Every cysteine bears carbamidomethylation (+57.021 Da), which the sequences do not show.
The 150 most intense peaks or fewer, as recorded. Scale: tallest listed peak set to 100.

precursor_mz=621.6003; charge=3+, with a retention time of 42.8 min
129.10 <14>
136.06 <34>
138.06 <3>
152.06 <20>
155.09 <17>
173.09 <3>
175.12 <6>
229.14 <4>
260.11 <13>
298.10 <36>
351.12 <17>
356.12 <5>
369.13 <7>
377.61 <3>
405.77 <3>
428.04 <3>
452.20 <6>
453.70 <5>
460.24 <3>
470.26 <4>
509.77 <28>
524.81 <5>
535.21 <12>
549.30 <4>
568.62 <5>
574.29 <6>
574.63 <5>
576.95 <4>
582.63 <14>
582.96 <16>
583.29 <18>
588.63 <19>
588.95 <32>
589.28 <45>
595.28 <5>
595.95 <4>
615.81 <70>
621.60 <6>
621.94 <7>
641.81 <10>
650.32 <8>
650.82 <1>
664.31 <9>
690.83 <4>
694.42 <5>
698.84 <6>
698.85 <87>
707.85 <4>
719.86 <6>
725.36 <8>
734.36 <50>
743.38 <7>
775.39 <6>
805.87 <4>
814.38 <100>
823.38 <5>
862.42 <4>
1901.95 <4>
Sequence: HCAPS(ph)PDRSPELSSSR
Conf.: 99%
Close rivals: none in contention
Modified residues: phosphorylation on S5 | Elemental formula: C71H116N25O30PS | Error: +0.7 ppm | Matched intensity: 58% | Cleavages seen: 7 of 15 | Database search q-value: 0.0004 | Protein: RNA-binding protein 15 (RBM15, Q96T37) | Position in protein: 666-681 | Protein's organism: Homo sapiens | Measured neutral mass: 1861.779 Da | Order taken from the database: H1-C2, P4-S5, P6-D7, R8-S9, P10-E11, L12-S15
Identified fragments: 175.12 (y1); 298.10 (b2); 351.12 (b3-H2O); 369.13 (b3); 452.20 (b8-H3PO4(2+)); 509.77 (y9(2+)); 535.21 (b5-H3PO4); 549.30 (y5); 588.95 (p-H3PO4(3+)); 615.81 (y11(2+)); 621.60 (p(3+)); 621.94 (p(3+) M+1); 650.32 (y12-H3PO4(2+)); 650.82 (y12-H3PO4(2+) M+1); 698.85 (y13-H3PO4(2+)); 734.36 (y14-H3PO4(2+)); 775.39 (y7); 814.38 (y15-H3PO4(2+))

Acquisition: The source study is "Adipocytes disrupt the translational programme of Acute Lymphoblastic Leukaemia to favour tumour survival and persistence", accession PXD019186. Sample from Homo sapiens. The study asks how bone marrow adipocytes change the signalling of acute lymphoblastic leukaemia cells. Nalm-6 cells were co-cultured with 3T3-L1 adipocytes or pre-adipocytes for 24 or 72 h, then profiled by label-free phosphoproteomics. There were two biological replicates per condition, each injected twice. Conditions of this sample: strain: Nalm-6; material: leukaemia cells isolated from co-culture; health: acute lymphoblastic leukaemia; medium: RPMI 1640 with 10% FBS; extract: phosphopeptides (TiO2 enrichment). The proteins were cleaved with trypsin. Spectra were acquired on Q Exactive.